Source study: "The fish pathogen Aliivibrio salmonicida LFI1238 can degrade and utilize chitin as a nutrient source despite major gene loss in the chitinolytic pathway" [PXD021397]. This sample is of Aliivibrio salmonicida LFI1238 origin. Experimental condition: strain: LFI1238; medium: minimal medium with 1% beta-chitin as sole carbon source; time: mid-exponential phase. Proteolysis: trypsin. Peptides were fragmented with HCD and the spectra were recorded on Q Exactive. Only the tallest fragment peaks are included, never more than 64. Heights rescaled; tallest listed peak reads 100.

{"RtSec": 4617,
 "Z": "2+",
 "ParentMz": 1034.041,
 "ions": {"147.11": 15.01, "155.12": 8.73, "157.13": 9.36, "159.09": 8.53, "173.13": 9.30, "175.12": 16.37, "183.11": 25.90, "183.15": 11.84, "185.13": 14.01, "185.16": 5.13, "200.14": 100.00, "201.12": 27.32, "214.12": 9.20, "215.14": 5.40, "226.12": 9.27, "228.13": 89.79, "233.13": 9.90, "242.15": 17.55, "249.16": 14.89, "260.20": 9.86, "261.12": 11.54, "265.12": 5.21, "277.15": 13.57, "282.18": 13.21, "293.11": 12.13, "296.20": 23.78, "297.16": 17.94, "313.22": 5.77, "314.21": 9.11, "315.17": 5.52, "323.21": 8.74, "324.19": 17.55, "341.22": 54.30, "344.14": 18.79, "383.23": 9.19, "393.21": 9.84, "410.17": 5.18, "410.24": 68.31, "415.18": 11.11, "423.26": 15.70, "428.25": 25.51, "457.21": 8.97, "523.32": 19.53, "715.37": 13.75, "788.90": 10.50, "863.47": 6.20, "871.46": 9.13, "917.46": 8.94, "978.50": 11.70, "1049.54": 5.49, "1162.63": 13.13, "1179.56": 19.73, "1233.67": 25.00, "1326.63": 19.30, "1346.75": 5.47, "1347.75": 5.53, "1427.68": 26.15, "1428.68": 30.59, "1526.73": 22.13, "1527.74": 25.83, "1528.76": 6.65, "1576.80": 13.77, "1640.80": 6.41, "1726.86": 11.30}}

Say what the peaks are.
147.11 (y1), 173.13 (int. LS-CO), 183.11 (int. LS-H2O), 200.14 (a2), 201.12 (int. LS), 228.13 (b2), 249.16 (int. YL-CO), 260.20 (y2), 265.12 (int. TY), 277.15 (int. YL), 293.11 (int. YE), 296.20 (int. LLS-H2O), 313.22 (a3), 314.21 (int. LLS), 323.21 (b3-H2O), 324.19 (b3-NH3), 341.22 (b3), 410.17 (int. FFD), 410.24 (b4-H2O), 423.26 (y3), 428.25 (b4), 523.32 (b5-H2O), 715.37 (y5), 917.46 (y7), 1179.56 (y9), 1326.63 (y10), 1427.68 (y11), 1428.68 (y11+i), 1526.73 (y12), 1527.74 (y12+i), 1726.86 (y14)

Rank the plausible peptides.
NLLSIVTFFDTTYEYLK
Confidence: secure